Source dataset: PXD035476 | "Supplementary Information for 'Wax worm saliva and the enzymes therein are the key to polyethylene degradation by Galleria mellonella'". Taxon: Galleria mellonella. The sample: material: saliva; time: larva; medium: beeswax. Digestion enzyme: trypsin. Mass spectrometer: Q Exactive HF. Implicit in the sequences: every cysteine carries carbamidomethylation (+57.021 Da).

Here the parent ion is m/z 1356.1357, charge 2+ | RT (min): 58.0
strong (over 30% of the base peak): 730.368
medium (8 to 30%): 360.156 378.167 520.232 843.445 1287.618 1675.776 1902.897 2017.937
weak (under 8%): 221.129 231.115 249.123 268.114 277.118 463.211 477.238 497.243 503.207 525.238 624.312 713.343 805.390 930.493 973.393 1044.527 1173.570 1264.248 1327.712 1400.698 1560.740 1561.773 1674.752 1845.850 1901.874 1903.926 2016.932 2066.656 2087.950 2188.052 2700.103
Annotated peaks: 463.211 is y4; 520.232 is y5; 730.368 is y7; 843.445 is y8; 930.493 is y9; 1044.527 is y10; 1173.570 is y11; 1287.618 is y12; 1400.698 is y13; 1560.740 is y14; 1674.752 is y15; 1901.874 is y18; 2016.932 is y19; 2087.950 is y20; 249.123 is b2; 378.167 is b3; 525.238 is b4; 624.312 is b5; 503.207 is y5-NH3; 713.343 is y7-NH3; 231.115 is b2-H2O; 360.156 is b3-H2O; 221.129 is a2; 497.243 is a4; 277.118 is int. EF; 477.238 is int. TEFV; 2017.937 is y19+i
Possible peptides:
#1 FTEFVADGGLNCLNENSIPIGGCAR, near certain, 99%
Mods: only the fixed ones; Chemical formula: C115H179N33O39S2; Precursor mass error: +3.3 ppm; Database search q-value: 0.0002; Source protein: 27 kDa hemolymph protein-like (LOC113511560, A0A6J1WIP1); Residues: 146-170; Residues whose order the peaks leave open: F1-T2, G8-L10, P19-I20, G22-R25